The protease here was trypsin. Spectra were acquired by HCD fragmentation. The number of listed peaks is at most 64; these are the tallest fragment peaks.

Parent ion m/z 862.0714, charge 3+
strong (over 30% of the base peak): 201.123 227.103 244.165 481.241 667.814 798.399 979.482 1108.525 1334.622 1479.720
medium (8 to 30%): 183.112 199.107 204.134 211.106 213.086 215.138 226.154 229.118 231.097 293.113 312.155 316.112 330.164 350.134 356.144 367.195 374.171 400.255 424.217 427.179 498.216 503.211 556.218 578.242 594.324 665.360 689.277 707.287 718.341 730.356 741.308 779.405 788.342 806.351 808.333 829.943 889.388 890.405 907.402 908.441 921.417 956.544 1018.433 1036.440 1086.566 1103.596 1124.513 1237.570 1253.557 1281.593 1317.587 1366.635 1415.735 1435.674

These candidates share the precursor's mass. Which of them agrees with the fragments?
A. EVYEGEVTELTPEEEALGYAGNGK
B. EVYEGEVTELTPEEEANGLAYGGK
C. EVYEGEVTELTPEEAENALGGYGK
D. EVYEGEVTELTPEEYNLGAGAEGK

The answer is C.

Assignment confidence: confident, 99%
Peak annotations: {"199.107": "int(TP)", "201.123": "a2", "204.134": "y2", "211.106": "b2-H2O", "213.086": "int(TE-H2O)", "215.138": "int(LT)", "227.103": "int(PE)", "229.118": "b2", "231.097": "int(TE)", "293.113": "int(YE)", "312.155": "int(EVT-H2O)", "316.112": "int(EGE)", "330.164": "int(EVT)", "350.134": "int(YEG)", "356.144": "int(PEE)", "367.195": "y3", "374.171": "b3-H2O", "424.217": "y4", "427.179": "int(PEEA)", "481.241": "y5", "503.211": "b4-H2O", "578.242": "b5", "594.324": "y6", "665.360": "y7", "667.814": "y13^2", "689.277": "b6-H2O", "707.287": "b6", "718.341": "y14^2", "779.405": "y8", "788.342": "b7-H2O", "806.351": "b7", "889.388": "b8-H2O", "907.402": "b8", "908.441": "y9", "979.482": "y10", "1018.433": "b9-H2O", "1036.440": "b9", "1108.525": "y11", "1237.570": "y12", "1317.587": "y13-NH3", "1334.622": "y13", "1435.674": "y14"}